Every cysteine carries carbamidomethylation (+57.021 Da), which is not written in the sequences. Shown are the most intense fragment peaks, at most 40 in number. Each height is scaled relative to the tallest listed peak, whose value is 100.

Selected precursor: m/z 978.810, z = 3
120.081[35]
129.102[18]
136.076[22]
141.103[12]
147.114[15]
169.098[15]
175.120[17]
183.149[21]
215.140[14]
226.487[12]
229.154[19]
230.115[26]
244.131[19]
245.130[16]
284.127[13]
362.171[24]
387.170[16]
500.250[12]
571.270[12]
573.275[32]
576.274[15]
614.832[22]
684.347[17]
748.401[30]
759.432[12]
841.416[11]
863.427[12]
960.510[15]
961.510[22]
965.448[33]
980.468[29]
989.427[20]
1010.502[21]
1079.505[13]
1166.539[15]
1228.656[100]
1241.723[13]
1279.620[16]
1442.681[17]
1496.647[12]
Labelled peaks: 147.114 [y1 +K], 759.432 [y7], 1228.656 [y12], 614.832 [y12++], 362.171 [b3 +VDF], 576.274 [b5 +VD], 129.102 [y1-H2O], 120.081 [imm(F)], 136.076 [imm(Y)]
Shortlist:
* VDFVDVEYADDNNPLPAETASQNVALK | 60%
* anything else | 40%

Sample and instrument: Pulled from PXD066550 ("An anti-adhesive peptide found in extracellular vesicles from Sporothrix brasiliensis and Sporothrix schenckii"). The analysed material came from Sporothrix sp. Extracellular vesicles were isolated from two sporotrichosis agents, Sporothrix brasiliensis and Sporothrix schenckii, grown on solid medium, and their protein cargo was characterised by label-free proteomics to find shared and species-specific components. Three biological replicates per species were run, mostly in technical duplicate. Protein cleavage by trypsin. The instrument in this experiment was Orbitrap Exploris 480; ions were fragmented by HCD.